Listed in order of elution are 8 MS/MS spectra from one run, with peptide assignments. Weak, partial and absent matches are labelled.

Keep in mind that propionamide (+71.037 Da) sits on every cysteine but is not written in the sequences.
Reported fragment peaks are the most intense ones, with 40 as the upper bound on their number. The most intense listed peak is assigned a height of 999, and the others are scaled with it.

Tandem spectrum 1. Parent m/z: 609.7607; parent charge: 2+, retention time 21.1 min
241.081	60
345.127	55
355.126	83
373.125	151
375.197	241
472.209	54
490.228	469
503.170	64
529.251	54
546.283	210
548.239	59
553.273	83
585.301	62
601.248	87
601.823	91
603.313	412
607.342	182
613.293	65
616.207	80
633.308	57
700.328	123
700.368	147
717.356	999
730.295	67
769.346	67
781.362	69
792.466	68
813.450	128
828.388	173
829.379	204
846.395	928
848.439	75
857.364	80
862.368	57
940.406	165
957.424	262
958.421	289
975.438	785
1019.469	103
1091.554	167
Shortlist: unassigned

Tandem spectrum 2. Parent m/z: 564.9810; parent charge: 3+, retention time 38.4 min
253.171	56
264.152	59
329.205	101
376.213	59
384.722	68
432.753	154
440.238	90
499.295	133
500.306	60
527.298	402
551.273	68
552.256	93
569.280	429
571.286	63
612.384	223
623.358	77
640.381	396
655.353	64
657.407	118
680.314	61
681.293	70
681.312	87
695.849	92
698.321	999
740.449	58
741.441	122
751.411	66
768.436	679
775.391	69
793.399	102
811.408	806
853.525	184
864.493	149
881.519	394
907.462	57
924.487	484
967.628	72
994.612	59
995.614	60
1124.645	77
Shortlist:
1. LREQLQLLEEQHR selected as M+1, fairly confident
PTMs: none
Fragment matches:
253.171	56	b2-NH3
264.152	59	b4 2+
329.205	101	n/a
376.213	59	b6-NH3 2+
384.722	68	b6 2+
432.753	154	b7-NH3 2+
440.238	90	y3
499.295	133	n/a
500.306	60	n/a
527.298	402	b4
551.273	68	y4-H2O
552.256	93	y4-NH3
569.280	429	y4
571.286	63	n/a
612.384	223	a5
623.358	77	b5-NH3
640.381	396	b5
655.353	64	n/a
657.407	118	n/a
680.314	61	y5-H2O
681.293	70	y5-NH3
681.312	87	y5-H2O M+1
695.849	92	n/a
698.321	999	y5
740.449	58	n/a
741.441	122	n/a
751.411	66	b6-NH3
768.436	679	b6
775.391	69	n/a
793.399	102	y6-H2O
811.408	806	y6
853.525	184	a7
864.493	149	b7-NH3
881.519	394	b7
907.462	57	y7-NH3
924.487	484	y7
967.628	72	n/a
994.612	59	b8
995.614	60	b8 M+1
1124.645	77	n/a

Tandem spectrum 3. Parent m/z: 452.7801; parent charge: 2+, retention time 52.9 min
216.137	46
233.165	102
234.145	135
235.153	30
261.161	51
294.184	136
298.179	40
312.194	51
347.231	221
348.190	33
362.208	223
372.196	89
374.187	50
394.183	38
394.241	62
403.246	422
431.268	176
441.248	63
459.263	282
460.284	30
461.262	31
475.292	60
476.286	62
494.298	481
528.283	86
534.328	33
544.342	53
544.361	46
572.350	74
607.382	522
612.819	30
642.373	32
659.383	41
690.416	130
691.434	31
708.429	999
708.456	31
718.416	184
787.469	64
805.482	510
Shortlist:
1. VPTIFLSK, confident
PTMs: none
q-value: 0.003
Fragment matches:
216.137	46	y2-H2O
233.165	102	IF-CO internal
234.145	135	y2
235.153	30	n/a
261.161	51	IF internal
294.184	136	PTI-H2O internal
298.179	40	b3
312.194	51	PTI internal
347.231	221	y3
348.190	33	FLS internal
362.208	223	TIF internal
372.196	89	n/a
374.187	50	n/a
394.183	38	n/a
394.241	62	y7-H2O 2+
403.246	422	y7 2+
431.268	176	n/a
441.248	63	n/a
459.263	282	PTIF internal
460.284	30	n/a
461.262	31	n/a
475.292	60	TIFL internal
476.286	62	y4-H2O
494.298	481	y4
528.283	86	n/a
534.328	33	n/a
544.342	53	n/a
544.361	46	n/a
572.350	74	n/a
607.382	522	y5
612.819	30	n/a
642.373	32	n/a
659.383	41	n/a
690.416	130	y6-H2O
691.434	31	n/a
708.429	999	y6
708.456	31	n/a
718.416	184	n/a
787.469	64	y7-H2O
805.482	510	y7

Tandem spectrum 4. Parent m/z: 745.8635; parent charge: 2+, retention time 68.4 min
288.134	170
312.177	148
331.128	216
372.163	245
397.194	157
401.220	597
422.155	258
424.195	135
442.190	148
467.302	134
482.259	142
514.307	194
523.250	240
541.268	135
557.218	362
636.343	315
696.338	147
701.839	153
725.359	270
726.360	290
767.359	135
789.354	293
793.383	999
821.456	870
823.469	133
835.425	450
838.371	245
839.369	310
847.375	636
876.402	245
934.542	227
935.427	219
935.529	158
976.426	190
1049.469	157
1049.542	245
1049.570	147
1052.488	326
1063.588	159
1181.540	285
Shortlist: unknown

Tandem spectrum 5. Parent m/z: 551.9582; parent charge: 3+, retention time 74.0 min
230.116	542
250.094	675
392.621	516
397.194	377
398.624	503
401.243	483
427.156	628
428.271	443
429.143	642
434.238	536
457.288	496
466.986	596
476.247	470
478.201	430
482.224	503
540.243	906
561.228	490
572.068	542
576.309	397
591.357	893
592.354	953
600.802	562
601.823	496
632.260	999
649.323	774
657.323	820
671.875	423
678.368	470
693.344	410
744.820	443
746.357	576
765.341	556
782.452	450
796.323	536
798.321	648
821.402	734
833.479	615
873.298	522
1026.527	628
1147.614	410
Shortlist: no confident match

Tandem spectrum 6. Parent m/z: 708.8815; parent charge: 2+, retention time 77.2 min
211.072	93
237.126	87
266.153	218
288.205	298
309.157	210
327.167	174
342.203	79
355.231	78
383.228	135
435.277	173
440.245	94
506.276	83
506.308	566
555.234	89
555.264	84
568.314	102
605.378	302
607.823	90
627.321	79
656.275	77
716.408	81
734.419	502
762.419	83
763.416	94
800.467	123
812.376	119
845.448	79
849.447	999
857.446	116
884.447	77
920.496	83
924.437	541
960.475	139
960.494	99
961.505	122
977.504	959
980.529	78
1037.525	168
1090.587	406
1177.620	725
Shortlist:
1. [Gln->pyro-Glu]-QSKIQSQMKVEK, fairly confident
PTMs: cyclisation to pyroglutamate on the N-terminus
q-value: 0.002
Fragment matches:
211.072	93	n/a
237.126	87	n/a
266.153	218	n/a
288.205	298	n/a
309.157	210	b3-H2O
327.167	174	b3
342.203	79	n/a
355.231	78	n/a
383.228	135	n/a
435.277	173	n/a
440.245	94	b4
506.276	83	n/a
506.308	566	n/a
555.234	89	n/a
555.264	84	n/a
568.314	102	b5
605.378	302	n/a
607.823	90	n/a
627.321	79	b11-NH3 2+
656.275	77	n/a
716.408	81	n/a
734.419	502	n/a
762.419	83	y6
763.416	94	n/a
800.467	123	n/a
812.376	119	n/a
845.448	79	n/a
849.447	999	y7
857.446	116	n/a
884.447	77	n/a
920.496	83	n/a
924.437	541	n/a
960.475	139	y8-NH3
960.494	99	n/a
961.505	122	n/a
977.504	959	y8
980.529	78	n/a
1037.525	168	n/a
1090.587	406	y9
1177.620	725	n/a

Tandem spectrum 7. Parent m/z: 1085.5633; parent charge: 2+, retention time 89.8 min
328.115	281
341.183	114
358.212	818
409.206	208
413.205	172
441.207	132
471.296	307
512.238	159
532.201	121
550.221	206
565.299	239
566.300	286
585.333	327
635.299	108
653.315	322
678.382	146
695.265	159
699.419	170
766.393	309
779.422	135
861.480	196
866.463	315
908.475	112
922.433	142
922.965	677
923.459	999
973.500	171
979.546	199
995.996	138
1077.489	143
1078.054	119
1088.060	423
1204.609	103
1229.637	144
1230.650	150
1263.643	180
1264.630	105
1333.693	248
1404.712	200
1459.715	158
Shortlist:
1. DHREDVYLYISGHLNPNK, tentative
Fragment matches:
328.115	281	n/a
341.183	114	y3-NH3
358.212	818	y3
409.206	208	b3
413.205	172	n/a
441.207	132	n/a
471.296	307	n/a
512.238	159	n/a
532.201	121	n/a
550.221	206	n/a
565.299	239	n/a
566.300	286	n/a
585.333	327	y5
635.299	108	n/a
653.315	322	n/a
678.382	146	n/a
695.265	159	n/a
699.419	170	n/a
766.393	309	n/a
779.422	135	y7
861.480	196	n/a
866.463	315	y8
908.475	112	n/a
922.433	142	n/a
922.965	677	n/a
923.459	999	n/a
973.500	171	n/a
979.546	199	y9
995.996	138	n/a
1077.489	143	n/a
1078.054	119	n/a
1088.060	423	n/a
1204.609	103	n/a
1229.637	144	n/a
1230.650	150	n/a
1263.643	180	n/a
1264.630	105	n/a
1333.693	248	n/a
1404.712	200	n/a
1459.715	158	n/a

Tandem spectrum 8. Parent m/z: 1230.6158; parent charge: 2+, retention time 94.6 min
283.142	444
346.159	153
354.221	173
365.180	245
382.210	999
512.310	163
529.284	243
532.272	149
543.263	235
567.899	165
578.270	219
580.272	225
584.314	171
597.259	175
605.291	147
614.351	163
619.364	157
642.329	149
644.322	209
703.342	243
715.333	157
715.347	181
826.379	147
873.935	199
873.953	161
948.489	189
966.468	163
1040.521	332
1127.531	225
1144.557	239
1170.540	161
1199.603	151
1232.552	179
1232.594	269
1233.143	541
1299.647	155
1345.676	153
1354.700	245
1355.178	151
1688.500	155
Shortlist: no confident match

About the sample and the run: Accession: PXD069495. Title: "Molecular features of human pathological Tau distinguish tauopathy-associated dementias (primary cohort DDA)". Derived from Homo sapiens. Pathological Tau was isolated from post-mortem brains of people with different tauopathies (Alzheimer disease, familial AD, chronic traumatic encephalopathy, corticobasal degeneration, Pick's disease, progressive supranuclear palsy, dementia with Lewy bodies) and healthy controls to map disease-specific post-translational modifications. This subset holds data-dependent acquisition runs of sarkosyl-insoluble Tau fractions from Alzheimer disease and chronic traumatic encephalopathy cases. Sample details: material: cerebral cortex; clinical group: Alzheimer disease; extract: sarkosyl-insoluble fraction. The proteins were cleaved with trypsin. The instrument was timsTOF Pro.